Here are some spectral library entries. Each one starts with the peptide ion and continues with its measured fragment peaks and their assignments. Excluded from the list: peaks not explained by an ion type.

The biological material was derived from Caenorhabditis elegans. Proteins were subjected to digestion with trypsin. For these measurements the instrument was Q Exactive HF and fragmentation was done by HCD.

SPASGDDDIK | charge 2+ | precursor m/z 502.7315
(70.0658 999) = imm(P)
(84.0813 945) = imm(K-NH3)
(86.0970 544) = imm(L/I)
(129.1024 545) = y1-H2O
(147.1127 267) = y1
(157.0973 307) = a2
(185.0921 302) = b2
(260.1969 219) = y2
(459.2140 136) = y9(2+)
(749.3299 191) = y7
(820.3691 182) = y8
Match probability: 99%